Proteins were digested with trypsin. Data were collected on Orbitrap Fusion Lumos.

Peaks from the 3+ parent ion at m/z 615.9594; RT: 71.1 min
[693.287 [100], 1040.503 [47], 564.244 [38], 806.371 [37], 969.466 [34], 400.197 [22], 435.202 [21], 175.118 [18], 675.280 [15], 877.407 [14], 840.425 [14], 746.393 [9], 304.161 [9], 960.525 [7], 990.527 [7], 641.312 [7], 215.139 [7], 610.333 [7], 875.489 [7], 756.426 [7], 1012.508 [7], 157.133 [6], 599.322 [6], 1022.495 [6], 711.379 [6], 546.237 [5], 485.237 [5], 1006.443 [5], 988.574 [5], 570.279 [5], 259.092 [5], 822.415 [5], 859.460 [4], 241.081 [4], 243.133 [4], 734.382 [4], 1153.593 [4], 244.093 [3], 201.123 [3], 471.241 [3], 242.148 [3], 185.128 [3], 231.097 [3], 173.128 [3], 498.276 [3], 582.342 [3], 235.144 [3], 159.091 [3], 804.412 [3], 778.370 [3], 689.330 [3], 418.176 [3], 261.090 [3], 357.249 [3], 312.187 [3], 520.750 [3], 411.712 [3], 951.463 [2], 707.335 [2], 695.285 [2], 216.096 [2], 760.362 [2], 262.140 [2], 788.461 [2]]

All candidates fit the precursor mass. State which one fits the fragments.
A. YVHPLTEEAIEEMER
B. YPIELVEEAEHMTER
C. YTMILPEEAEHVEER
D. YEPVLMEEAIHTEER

A: YVHPLTEEAIEEMER. Totals of matched b and y ions: 17 for A, 2 for B, 5 for C and 3 for D.

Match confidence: very strong
Peaks accounted for:
157.13	internal AI-CO
175.12	y1
185.13	internal AI
215.14	internal LT
231.10	internal TE
235.14	a2
241.08	internal EE-H2O
243.13	internal IE
259.09	internal EE
261.09	internal EM
304.16	y2
400.20	b3
411.71	b7-H2O(2+)
418.18	y3-NH3
435.20	y3
485.24	b8(2+)
520.75	b9(2+)
546.24	y4-H2O
564.24	y4
570.28	internal PLTEE
582.34	a5
610.33	b5
641.31	internal PLTEEA
675.28	y5-H2O
693.29	y5
711.38	b6
806.37	y6
822.42	b7-H2O
840.43	b7
877.41	y7
951.46	b8-H2O
969.47	b8
1006.44	y8
1012.51	a9
1022.50	b9-H2O
1040.50	b9
1153.59	b10